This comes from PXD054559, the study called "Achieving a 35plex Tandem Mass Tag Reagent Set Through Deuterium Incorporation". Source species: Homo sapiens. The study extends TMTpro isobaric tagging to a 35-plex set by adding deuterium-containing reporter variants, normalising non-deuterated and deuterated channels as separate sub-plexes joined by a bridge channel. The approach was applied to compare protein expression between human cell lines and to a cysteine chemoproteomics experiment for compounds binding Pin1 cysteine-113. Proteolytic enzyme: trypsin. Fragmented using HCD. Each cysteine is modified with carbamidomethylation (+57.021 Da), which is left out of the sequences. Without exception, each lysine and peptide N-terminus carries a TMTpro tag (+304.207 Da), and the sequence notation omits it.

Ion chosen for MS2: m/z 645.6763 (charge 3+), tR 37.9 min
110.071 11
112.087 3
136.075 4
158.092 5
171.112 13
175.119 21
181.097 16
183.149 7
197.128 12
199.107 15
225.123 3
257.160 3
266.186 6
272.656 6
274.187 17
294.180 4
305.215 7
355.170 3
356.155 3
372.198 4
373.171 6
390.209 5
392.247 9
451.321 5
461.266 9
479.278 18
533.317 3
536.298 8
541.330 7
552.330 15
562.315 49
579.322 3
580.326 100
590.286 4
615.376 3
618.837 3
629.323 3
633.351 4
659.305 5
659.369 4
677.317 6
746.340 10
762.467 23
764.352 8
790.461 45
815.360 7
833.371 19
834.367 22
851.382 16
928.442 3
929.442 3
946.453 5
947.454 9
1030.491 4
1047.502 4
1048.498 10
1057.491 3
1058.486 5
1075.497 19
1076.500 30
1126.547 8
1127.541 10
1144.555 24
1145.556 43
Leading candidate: no peptide assigned
Measured neutral mass: 1934.007 Da